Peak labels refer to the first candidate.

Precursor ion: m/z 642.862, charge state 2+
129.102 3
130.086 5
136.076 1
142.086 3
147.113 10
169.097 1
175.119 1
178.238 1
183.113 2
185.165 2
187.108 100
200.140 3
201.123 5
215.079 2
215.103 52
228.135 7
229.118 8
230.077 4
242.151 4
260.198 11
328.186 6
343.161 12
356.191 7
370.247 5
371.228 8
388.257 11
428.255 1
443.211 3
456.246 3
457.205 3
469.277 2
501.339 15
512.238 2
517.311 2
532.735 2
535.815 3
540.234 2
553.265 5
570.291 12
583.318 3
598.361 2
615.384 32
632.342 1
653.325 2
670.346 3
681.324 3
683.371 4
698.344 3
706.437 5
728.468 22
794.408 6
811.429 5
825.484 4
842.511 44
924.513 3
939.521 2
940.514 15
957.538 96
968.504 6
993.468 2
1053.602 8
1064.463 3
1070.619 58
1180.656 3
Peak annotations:
  147.113 y_1
  260.198 y_2
  388.257 y_3
  501.339 y_4
  615.384 y_5
  728.468 y_6
  842.511 y_7
  957.538 y_8
  1070.619 y_9
  535.815 y_9^2+
  215.103 b_2
  328.186 b_3
  443.211 b_4
  670.346 b_6
  129.102 y_1-18
  130.086 y_1-17
  370.247 y_3-18
  371.228 y_3-17
  598.361 y_5-17
  825.484 y_7-17
  939.521 y_8-18
  940.514 y_8-17
  1053.602 y_9-17
  540.234 b_5-17
  187.108 a_2
  200.140 internal NL-28
  201.123 internal LD-28
  228.135 internal NL
  229.118 internal LD
  230.077 internal DN
  242.151 internal LQ
  343.161 internal LDN
  356.191 internal NLQ
  456.246 internal LDNL
  457.205 internal DNLN
  469.277 internal LNLQ
Call: DVLDNLNLQIK
Match probability: 0.99
Theoretical neutral mass: 1283.7085 Da
Bond coverage: 9 of 10
Source protein: GRIP and coiled-coil domain-containing protein 2-like isoform X1 (LOC113492738, A0A7E5VCZ7)
Organism: Trichoplusia ni
Order not fixed by the main ion series: D1-V2

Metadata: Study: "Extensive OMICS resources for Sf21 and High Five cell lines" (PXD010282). The study's record names Spodoptera frugiperda and Trichoplusia ni. Sample details: strain: High Five; material: cells; extract: tryptic peptides, high pH reversed-phase prefractionated; method: MaxQuant Andromeda peak list, HCD FTMS. Proteins were digested with trypsin. Charge deconvolution was applied to those fragments whose charge was readable.